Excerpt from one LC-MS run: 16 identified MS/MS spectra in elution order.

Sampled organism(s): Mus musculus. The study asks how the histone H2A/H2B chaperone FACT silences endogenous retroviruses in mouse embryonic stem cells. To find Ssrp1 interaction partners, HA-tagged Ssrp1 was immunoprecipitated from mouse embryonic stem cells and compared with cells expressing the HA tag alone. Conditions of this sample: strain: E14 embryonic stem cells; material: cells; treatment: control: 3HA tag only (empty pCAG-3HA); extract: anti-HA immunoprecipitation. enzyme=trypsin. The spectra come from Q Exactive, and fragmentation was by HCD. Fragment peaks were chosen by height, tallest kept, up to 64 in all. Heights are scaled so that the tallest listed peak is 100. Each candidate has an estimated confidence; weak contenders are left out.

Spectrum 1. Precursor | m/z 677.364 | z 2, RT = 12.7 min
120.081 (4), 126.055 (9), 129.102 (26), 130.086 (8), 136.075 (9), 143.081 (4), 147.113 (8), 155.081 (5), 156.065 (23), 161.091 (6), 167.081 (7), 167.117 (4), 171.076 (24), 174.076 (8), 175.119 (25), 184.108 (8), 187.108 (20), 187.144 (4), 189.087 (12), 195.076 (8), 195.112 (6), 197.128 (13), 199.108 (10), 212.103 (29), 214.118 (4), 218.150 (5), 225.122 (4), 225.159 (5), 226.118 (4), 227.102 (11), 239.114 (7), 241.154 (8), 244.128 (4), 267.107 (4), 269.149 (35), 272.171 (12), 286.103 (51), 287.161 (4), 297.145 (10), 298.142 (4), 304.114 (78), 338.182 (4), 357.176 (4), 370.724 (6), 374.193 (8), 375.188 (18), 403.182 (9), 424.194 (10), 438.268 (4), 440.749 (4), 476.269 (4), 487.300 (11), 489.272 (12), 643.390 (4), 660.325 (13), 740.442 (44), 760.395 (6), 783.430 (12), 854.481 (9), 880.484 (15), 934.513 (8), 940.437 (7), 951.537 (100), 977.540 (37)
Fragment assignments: 951.537 -> y9 | 304.114 -> b3 | 286.103 -> b3-H2O | 740.442 -> y7 | 212.103 -> internal PN | 175.119 -> y1 | 171.076 -> b2-H2O | 187.108 -> internal VS | 375.188 -> a4 | 197.128 -> internal VP | 272.171 -> y2 | 189.087 -> b2 | 487.300 -> y4 | 403.182 -> b4 | 854.481 -> y8 | 184.108 -> internal PN-CO | 934.513 -> y9-NH3 | 161.091 -> a2 | 370.724 -> y7^2 | 155.081 -> internal PG | 244.128 -> internal GVS | 643.390 -> y6 | 226.118 -> internal GVS-H2O | 476.269 -> y9^2
ID: STDVPNPGVSKPR (99%)
Molecular formula: C57H96N18O20 | Theoretical neutral mass: 1352.7048 Da | Intensity explained: 57%

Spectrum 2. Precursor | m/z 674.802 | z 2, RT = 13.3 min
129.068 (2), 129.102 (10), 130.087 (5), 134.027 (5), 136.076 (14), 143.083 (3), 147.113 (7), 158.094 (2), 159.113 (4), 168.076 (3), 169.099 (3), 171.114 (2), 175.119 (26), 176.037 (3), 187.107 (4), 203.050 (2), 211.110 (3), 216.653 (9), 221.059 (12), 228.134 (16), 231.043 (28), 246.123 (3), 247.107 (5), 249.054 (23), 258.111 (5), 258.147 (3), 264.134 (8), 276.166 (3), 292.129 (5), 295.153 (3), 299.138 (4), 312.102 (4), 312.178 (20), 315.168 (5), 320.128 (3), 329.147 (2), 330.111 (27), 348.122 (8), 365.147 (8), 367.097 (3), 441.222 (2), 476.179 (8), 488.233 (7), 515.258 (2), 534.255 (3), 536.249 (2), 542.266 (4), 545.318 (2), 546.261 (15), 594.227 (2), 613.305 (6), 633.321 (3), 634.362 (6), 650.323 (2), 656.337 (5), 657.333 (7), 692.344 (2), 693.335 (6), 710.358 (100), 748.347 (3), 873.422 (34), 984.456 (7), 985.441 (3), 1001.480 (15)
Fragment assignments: 710.358 -> y6 | 873.422 -> y7 | 231.043 -> b2-H2O | 330.111 -> b3-H2O | 175.119 -> y1 | 249.054 -> b2 | 312.178 -> y2 | 228.134 -> internal VQ | 1001.480 -> y8 | 136.076 -> Y immonium | 221.059 -> a2 | 264.134 -> internal QY-CO | 348.122 -> b3 | 476.179 -> b4 | 984.456 -> y8-NH3 | 693.335 -> y6-NH3 | 613.305 -> y5 | 292.129 -> internal QY | 134.027 -> a1 | 315.168 -> internal SVQ | 542.266 -> y4 | 159.113 -> internal SV-CO | 187.107 -> internal SV | 320.128 -> a3 | 169.099 -> internal PA | 295.153 -> y2-NH3 | 158.094 -> y1-NH3 | 536.249 -> internal PATEH | 441.222 -> y3 | 692.344 -> y6-H2O
ID: C[+58.0055]SVQYPATEHR (90%)

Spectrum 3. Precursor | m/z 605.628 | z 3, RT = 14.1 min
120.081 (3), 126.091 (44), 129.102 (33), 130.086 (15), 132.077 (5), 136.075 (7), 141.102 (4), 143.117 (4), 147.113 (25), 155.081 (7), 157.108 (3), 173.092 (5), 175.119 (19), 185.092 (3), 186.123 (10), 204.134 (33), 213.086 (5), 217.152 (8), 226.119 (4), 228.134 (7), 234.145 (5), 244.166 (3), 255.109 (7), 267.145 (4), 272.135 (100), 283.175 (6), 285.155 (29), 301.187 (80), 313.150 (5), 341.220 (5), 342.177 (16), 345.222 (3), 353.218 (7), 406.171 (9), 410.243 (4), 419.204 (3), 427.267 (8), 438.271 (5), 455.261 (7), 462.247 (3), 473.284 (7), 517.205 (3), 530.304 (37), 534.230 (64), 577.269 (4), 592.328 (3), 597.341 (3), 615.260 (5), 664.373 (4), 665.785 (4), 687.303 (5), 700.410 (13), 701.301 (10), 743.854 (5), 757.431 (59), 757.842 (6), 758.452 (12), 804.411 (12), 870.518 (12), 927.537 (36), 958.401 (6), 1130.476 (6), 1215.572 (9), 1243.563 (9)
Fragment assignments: 272.135 -> b2 | 301.187 -> y3 | 129.102 -> y1-H2O | 204.134 -> y2 | 147.113 -> y1 | 130.086 -> y1-NH3 | 186.123 -> y2-H2O | 701.301 -> b12^2 | 255.109 -> b2-NH3 | 283.175 -> y3-H2O | 757.842 -> b13^2 | 615.260 -> b10^2 | 665.785 -> b11^2
ID: RDPPRETC[+58.0055]TDTALPGK (90%)

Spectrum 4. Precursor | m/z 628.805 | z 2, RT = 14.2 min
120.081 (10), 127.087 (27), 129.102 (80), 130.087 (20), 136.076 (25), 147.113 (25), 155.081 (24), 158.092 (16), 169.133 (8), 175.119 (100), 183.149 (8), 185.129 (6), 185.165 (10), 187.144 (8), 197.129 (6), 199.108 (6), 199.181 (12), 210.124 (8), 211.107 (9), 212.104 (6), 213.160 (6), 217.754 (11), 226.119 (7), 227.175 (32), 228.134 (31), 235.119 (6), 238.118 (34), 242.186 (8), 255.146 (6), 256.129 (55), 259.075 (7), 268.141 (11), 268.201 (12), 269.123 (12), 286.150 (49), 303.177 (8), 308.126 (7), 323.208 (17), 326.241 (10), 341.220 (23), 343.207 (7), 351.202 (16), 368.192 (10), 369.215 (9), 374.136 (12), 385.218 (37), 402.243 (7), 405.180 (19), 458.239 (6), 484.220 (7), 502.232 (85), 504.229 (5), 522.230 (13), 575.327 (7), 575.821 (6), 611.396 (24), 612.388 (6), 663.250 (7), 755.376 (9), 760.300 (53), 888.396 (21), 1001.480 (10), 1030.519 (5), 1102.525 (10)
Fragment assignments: 502.232 -> y4 | 129.102 -> y1-H2O | 256.129 -> b3 | 760.300 -> y6 | 238.118 -> b3-H2O | 228.134 -> a3 | 127.087 -> a2 | 147.113 -> y1 | 155.081 -> b2 | 341.220 -> a4 | 888.396 -> y7 | 130.087 -> y1-NH3 | 405.180 -> y3 | 351.202 -> b4-H2O | 1001.480 -> y8 | 1102.525 -> y9 | 369.215 -> b4 | 755.376 -> b7 | 484.220 -> y4-H2O | 663.250 -> y5 | 308.126 -> y2
ID: GPTIKPC[+58.0055]PPC[+58.0055]K (90%)

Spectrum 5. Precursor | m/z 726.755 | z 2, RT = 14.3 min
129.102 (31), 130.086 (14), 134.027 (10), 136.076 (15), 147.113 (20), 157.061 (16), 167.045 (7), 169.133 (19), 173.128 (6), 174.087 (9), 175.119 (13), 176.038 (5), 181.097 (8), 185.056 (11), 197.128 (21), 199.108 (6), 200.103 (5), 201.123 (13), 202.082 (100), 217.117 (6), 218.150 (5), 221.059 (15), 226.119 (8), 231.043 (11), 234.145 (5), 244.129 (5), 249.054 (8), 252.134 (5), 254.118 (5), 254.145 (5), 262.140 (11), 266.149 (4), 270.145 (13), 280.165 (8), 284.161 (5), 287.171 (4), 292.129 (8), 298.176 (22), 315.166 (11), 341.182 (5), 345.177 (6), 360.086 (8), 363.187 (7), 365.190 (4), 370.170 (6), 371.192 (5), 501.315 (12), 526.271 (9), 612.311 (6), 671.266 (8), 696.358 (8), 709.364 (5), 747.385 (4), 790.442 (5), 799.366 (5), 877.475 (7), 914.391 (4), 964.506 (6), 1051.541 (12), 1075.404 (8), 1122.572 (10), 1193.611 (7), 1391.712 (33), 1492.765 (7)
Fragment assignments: 129.102 -> y1-H2O | 147.113 -> y1 | 221.059 -> a2 | 130.086 -> y1-NH3 | 231.043 -> b2-H2O | 262.140 -> y2 | 134.027 -> a1 | 1075.404 -> y8 | 360.086 -> b3-H2O | 249.054 -> b2 | 671.266 -> y5 | 363.187 -> y3 | 345.177 -> y3-H2O | 244.129 -> y2-H2O | 799.366 -> y6 | 914.391 -> y7
ID: C[+58.0055]SEC[+58.0055]DKC[+58.0055]FTDK (90%)
Apparently also in the isolation window: SNISSPVTPTAASSSSTTPTRK (3+), giving 202.082 -> b2 | 315.166 -> b3 | 501.315 -> y4 | 790.442 -> y7 | 877.475 -> y8 | 964.506 -> y9 | 1051.541 -> y10 | 1122.572 -> y11 | 1193.611 -> y12 | 1391.712 -> y14 | 1492.765 -> y15

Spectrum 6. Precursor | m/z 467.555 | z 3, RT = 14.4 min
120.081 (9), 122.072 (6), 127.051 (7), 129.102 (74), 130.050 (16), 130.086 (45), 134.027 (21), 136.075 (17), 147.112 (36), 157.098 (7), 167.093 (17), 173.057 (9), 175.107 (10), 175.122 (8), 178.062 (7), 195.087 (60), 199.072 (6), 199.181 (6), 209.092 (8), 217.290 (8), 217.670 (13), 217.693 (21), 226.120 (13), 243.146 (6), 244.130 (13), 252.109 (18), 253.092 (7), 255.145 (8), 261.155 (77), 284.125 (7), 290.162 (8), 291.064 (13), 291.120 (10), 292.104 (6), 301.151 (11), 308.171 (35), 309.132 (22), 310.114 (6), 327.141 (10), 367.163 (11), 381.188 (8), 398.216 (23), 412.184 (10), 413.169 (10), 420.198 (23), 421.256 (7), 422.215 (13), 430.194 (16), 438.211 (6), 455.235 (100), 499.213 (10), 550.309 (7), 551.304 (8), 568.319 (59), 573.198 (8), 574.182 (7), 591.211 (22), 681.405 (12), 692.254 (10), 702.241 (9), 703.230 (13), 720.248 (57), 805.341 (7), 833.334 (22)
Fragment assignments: 455.235 -> y4 | 261.155 -> y2 | 129.102 -> y1-H2O | 195.087 -> internal GH | 568.319 -> y5 | 720.248 -> b6 | 130.086 -> y1-NH3 | 147.112 -> y1 | 308.171 -> internal LGH | 398.216 -> y3 | 591.211 -> b5 | 833.334 -> b7 | 309.132 -> internal GHN | 252.109 -> internal HN | 167.093 -> internal GH-CO | 430.194 -> b4 | 703.230 -> b6-NH3 | 244.130 -> y2-NH3 | 422.215 -> internal LGHN | 291.064 -> internal EC[+58.0055] | 681.405 -> y6 | 301.151 -> b3 | 412.184 -> b4-H2O | 413.169 -> b4-NH3 | 692.254 -> a6 | 173.057 -> internal GD | 702.241 -> b6-H2O | 573.198 -> b5-H2O | 381.188 -> y3-NH3 | 805.341 -> a7 | 284.125 -> b3-NH3 | 421.256 -> internal LLGH | 574.182 -> b5-NH3 | 438.211 -> y4-NH3 | 243.146 -> y2-H2O
ID: KGDEC[+58.0055]ELLGHNK (90%)

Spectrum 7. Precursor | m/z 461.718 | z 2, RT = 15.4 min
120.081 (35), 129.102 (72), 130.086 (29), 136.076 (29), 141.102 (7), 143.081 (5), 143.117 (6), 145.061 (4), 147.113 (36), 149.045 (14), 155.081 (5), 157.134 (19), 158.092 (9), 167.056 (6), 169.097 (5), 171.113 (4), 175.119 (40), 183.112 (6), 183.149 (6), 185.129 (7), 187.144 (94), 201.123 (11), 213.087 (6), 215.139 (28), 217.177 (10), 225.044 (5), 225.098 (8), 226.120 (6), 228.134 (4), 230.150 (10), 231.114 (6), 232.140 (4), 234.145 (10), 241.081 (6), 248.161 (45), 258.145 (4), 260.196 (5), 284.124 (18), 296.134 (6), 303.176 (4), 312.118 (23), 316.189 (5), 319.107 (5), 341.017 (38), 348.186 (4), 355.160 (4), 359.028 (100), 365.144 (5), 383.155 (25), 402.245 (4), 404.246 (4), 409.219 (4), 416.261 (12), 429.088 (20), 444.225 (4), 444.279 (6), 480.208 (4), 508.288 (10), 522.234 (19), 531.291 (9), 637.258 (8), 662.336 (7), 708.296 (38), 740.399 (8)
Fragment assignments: 187.144 -> a2 | 175.119 -> y1 | 708.296 -> y6 | 215.139 -> b2 | 522.234 -> y4 | 158.092 -> y1-NH3 | 637.258 -> y5 | 319.107 -> y2-NH3
ID: TLADSVC[+58.0055]R (90%)

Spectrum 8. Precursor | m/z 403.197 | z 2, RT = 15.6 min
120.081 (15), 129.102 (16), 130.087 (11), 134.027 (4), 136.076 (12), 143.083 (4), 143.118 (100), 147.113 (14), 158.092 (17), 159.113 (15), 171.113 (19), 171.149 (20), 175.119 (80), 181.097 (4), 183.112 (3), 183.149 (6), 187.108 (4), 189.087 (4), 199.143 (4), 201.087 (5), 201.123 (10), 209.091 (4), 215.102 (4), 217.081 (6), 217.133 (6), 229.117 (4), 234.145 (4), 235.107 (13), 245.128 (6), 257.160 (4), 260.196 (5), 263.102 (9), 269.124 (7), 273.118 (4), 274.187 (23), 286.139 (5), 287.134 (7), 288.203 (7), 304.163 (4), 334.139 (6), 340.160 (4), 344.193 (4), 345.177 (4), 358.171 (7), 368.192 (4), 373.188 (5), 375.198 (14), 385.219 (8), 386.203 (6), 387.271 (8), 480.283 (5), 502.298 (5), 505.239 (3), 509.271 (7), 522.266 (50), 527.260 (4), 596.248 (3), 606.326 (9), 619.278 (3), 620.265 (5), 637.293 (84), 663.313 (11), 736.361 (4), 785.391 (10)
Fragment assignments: 175.119 -> y1 | 274.187 -> y2 | 158.092 -> y1-NH3 | 663.313 -> y5 | 387.271 -> y3 | 502.298 -> y4 | 143.083 -> b2 | 257.160 -> y2-NH3
ID: AAC[+58.0055]DLVR (90%)

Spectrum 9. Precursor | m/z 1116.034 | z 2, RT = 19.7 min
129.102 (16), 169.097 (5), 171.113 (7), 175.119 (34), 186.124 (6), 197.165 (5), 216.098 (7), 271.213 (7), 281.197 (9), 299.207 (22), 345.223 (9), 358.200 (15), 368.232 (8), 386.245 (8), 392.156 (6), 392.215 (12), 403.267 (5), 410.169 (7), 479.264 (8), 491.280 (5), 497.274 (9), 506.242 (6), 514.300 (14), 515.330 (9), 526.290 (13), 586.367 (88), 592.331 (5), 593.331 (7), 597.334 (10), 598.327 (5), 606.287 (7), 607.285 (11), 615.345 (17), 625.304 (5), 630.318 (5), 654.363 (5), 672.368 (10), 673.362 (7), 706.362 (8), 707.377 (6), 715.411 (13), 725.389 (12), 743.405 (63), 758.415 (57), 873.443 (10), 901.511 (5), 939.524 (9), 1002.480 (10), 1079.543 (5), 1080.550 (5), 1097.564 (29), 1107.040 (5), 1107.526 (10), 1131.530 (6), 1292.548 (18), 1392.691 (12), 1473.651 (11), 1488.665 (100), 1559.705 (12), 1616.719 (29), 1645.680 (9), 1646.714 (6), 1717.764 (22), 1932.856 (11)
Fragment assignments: 1488.665 -> y14 | 586.367 -> y6 | 743.405 -> b8 | 758.415 -> y8 | 175.119 -> y1 | 1616.719 -> y16 | 1717.764 -> y17 | 299.207 -> b3 | 1292.548 -> y12 | 615.345 -> b6 | 514.300 -> b5 | 715.411 -> a8 | 725.389 -> b8-H2O | 1559.705 -> y15 | 1473.651 -> b14 | 1932.856 -> y19 | 1002.480 -> y10 | 1107.526 -> parent-NH3^2 | 873.443 -> y9 | 597.334 -> b6-H2O | 672.368 -> b7 | 939.524 -> b10 | 497.274 -> b5-NH3 | 515.330 -> y5 | 345.223 -> y3 | 281.197 -> b3-H2O | 386.245 -> b4 | 368.232 -> b4-H2O | 171.113 -> internal GI | 606.287 -> b12-H2O^2 | 271.213 -> a3 | 216.098 -> internal SQ | 1131.530 -> y11 | 186.124 -> b2 | 654.363 -> b7-H2O | 1107.040 -> parent-H2O^2 | 169.097 -> b2-NH3
ID: KGISQTGAPVC[+58.0055]EEDGDAGLGIR (90%)

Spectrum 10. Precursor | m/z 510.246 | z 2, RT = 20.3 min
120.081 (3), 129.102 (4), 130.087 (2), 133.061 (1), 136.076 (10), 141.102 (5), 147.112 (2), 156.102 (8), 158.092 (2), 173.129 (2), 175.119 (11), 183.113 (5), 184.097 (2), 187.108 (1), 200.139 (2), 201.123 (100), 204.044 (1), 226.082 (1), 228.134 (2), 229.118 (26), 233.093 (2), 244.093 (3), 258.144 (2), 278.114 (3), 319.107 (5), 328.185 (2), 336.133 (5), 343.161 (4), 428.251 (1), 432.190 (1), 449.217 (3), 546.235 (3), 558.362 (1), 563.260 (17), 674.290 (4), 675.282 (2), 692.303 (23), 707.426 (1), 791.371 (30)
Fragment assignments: 201.123 -> a2 | 791.371 -> y6 | 229.118 -> b2 | 692.303 -> y5 | 563.260 -> y4 | 175.119 -> y1 | 319.107 -> y2-NH3 | 336.133 -> y2 | 343.161 -> internal VEN | 674.290 -> y5-H2O | 449.217 -> y3 | 244.093 -> internal EN | 546.235 -> y4-NH3 | 158.092 -> y1-NH3 | 675.282 -> y5-NH3 | 200.139 -> internal NI-CO | 328.185 -> b3 | 228.134 -> internal NI | 432.190 -> y3-NH3 | 226.082 -> internal EN-H2O
ID: DIVENIC[+58.0055]R (90%)

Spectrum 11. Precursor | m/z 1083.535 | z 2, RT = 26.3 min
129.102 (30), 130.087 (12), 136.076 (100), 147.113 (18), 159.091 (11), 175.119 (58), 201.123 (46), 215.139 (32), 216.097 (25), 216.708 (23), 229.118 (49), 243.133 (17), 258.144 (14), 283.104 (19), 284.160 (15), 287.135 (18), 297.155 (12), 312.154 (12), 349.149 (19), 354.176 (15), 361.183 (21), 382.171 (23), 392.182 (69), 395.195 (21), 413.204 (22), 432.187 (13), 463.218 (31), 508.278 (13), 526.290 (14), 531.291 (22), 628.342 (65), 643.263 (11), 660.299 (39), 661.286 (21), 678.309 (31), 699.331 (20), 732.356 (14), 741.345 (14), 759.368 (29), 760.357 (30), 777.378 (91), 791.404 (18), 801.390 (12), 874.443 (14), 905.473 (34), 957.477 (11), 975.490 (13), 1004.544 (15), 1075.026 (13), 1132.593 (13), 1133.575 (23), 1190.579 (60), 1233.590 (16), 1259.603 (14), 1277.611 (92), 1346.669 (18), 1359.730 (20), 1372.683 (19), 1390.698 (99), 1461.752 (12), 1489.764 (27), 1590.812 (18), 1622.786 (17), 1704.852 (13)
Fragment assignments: 777.378 -> y6 | 905.473 -> y7 | 215.139 -> a2 | 129.102 -> y1-H2O | 760.357 -> y6-NH3 | 759.368 -> y6-H2O | 413.204 -> b4-H2O | 1372.683 -> b12-NH3 | 147.113 -> y1 | 243.133 -> b2 | 1622.786 -> y13 | 1004.544 -> y8 | 526.290 -> b5-H2O | 258.144 -> y2-H2O | 1075.026 -> parent-NH3^2 | 1132.593 -> y9 | 1461.752 -> y12 | 130.087 -> y1-NH3 | 312.154 -> b3-H2O
ID: ELSTLC[+58.0055]SELQVKPFQEEK (90%)

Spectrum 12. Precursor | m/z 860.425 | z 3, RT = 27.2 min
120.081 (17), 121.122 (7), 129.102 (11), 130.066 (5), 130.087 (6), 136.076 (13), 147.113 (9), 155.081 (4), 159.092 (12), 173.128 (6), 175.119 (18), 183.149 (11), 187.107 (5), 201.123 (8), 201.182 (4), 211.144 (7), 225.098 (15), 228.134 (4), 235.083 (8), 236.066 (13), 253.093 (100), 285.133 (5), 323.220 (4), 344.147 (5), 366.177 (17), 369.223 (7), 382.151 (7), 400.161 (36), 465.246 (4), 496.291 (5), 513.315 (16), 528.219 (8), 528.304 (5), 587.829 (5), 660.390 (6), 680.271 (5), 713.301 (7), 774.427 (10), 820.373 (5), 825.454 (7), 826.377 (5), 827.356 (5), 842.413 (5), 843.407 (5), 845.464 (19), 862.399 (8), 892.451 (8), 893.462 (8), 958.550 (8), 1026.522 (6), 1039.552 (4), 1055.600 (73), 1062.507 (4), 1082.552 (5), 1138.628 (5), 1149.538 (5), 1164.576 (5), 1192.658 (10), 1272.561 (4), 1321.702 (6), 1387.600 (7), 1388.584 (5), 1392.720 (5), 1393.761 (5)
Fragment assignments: 253.093 -> b2 | 1055.600 -> y9 | 400.161 -> b3 | 845.464 -> y7 | 175.119 -> y1 | 120.081 -> F immonium | 513.315 -> y4 | 225.098 -> a2 | 183.149 -> internal PI-CO | 1192.658 -> y10 | 774.427 -> y6 | 235.083 -> b2-H2O | 958.550 -> y8 | 201.123 -> internal SL | 528.219 -> b4 | 713.301 -> b6 | 382.151 -> b3-H2O | 211.144 -> internal PI | 1387.600 -> b12 | 1026.522 -> y18^2 | 173.128 -> internal SL-CO | 1321.702 -> y11 | 285.133 -> internal HF | 528.304 -> y9^2 | 496.291 -> y4-NH3 | 826.377 -> b7
ID: DHFQGQLC[+58.0055]SLAEHPIANFPLQR (90%)

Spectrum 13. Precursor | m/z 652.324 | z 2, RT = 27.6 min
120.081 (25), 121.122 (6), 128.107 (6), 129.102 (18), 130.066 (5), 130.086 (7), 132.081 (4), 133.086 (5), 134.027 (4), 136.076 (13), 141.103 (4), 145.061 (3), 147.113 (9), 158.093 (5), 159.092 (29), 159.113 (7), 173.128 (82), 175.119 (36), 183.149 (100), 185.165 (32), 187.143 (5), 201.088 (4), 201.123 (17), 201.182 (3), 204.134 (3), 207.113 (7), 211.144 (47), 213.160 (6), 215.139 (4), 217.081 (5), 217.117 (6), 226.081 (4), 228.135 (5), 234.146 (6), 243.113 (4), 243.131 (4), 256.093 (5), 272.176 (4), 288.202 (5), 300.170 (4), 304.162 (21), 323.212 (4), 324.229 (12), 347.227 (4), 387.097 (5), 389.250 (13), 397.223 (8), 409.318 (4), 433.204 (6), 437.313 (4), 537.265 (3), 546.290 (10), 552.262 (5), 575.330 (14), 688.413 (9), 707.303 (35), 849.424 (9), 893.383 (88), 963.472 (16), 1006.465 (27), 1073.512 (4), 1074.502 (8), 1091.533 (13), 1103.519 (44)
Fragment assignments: 183.149 -> internal PL-CO | 893.383 -> y6 | 173.128 -> a2 | 211.144 -> internal PL | 1103.519 -> y8 | 175.119 -> y1 | 707.303 -> y5 | 159.092 -> W immonium | 1006.465 -> y7 | 304.162 -> y2 | 201.123 -> b2 | 546.290 -> y4 | 397.223 -> internal PLW | 433.204 -> y3 | 552.262 -> y8^2 | 158.093 -> y1-NH3 | 300.170 -> internal LW | 272.176 -> internal LW-CO
ID: TVPLWC[+58.0055]LEER (90%)

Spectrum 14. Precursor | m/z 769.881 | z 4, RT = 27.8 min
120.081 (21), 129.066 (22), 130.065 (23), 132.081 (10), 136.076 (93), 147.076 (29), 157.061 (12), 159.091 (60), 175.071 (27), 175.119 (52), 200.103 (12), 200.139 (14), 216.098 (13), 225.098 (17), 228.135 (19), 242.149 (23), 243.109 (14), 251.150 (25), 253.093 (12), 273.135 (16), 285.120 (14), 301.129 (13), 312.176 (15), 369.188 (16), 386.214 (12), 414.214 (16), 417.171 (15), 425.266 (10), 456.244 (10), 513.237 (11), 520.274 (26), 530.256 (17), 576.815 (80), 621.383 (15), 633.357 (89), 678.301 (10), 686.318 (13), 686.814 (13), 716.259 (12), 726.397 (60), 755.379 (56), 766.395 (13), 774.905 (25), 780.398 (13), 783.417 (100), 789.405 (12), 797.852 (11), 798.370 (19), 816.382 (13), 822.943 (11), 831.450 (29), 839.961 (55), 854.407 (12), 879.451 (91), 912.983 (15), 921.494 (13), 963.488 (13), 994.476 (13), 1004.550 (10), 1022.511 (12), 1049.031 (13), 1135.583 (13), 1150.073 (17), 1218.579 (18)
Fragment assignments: 879.451 -> y7 | 159.091 -> W immonium | 175.119 -> y1 | 242.149 -> b2 | 120.081 -> F immonium | 798.370 -> b7-H2O | 312.176 -> y2 | 621.383 -> y5 | 816.382 -> b7 | 994.476 -> y8 | 854.407 -> y15^2 | 797.852 -> y14^2 | 513.237 -> y13^3 | 425.266 -> y3
ID: LQETASWLLAQQLGDGSFHDPC[+58.0055]PVIHR (90%)

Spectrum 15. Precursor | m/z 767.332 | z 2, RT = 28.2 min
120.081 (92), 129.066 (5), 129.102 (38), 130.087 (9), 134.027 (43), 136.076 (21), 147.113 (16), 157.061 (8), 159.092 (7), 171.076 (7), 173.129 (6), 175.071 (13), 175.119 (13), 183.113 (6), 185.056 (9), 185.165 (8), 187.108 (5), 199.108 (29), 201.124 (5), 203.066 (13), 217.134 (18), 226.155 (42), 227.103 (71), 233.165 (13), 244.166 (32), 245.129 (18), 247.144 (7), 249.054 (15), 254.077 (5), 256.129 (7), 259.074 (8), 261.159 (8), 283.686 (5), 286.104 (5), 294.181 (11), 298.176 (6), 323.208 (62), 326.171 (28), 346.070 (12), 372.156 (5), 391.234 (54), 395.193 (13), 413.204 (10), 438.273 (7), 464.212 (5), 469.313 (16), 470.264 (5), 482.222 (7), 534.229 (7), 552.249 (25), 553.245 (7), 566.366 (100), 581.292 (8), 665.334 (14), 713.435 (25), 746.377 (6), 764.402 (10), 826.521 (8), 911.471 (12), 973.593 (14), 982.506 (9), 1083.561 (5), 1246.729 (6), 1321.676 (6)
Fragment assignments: 120.081 -> F immonium | 391.234 -> y3 | 129.102 -> y1-H2O | 552.249 -> y4 | 147.113 -> y1 | 665.334 -> y5 | 203.066 -> b2 | 175.071 -> a2 | 346.070 -> b3-H2O | 911.471 -> y7 | 294.181 -> y2 | 764.402 -> y6 | 982.506 -> y8 | 185.056 -> b2-H2O | 130.087 -> y1-NH3 | 1083.561 -> y9
ID: DSC[+58.0055]STAFVLC[+58.0055]PFK (90%)

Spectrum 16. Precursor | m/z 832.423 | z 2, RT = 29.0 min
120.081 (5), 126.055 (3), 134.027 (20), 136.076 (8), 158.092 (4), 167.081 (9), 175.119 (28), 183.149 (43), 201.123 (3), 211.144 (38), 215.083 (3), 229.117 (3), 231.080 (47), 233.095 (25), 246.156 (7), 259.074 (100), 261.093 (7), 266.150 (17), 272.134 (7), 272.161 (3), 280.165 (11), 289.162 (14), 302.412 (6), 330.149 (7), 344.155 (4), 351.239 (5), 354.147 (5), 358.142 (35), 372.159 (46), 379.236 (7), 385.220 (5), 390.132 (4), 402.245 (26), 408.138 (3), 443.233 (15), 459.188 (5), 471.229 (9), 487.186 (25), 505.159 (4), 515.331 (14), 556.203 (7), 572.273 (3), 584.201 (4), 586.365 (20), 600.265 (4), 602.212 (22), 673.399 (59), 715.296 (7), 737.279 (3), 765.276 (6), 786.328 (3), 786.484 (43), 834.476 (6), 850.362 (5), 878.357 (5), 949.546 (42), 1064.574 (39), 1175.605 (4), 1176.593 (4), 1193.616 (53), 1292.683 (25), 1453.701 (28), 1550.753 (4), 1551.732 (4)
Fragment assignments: 259.074 -> internal PC[+58.0055] | 673.399 -> y6 | 1193.616 -> y10 | 231.080 -> internal PC[+58.0055]-CO | 372.159 -> b3 | 786.484 -> y7 | 183.149 -> a2 | 949.546 -> y8 | 1064.574 -> y9 | 211.144 -> b2 | 358.142 -> internal PC[+58.0055]V | 1453.701 -> y12 | 175.119 -> y1 | 402.245 -> y3 | 1292.683 -> y11 | 487.186 -> internal PC[+58.0055]VE | 602.212 -> internal PC[+58.0055]VED | 586.365 -> y5 | 443.233 -> a4 | 289.162 -> y2 | 515.331 -> y4 | 471.229 -> b4 | 136.076 -> Y immonium | 272.134 -> y2-NH3 | 715.296 -> b6 | 765.276 -> internal PC[+58.0055]VEDY | 385.220 -> y3-NH3 | 878.357 -> b7 | 354.147 -> b3-H2O | 850.362 -> a7 | 390.132 -> internal C[+58.0055]VE | 600.265 -> b5 | 1550.753 -> y13 | 1175.605 -> y10-H2O | 505.159 -> internal C[+58.0055]VED | 1176.593 -> y10-NH3 | 158.092 -> y1-NH3 | 408.138 -> internal EDY | 572.273 -> a5 | 201.123 -> internal LS | 272.161 -> internal LSA | 229.117 -> internal VE
ID: LPC[+58.0055]VEDYLSAILNR (90%)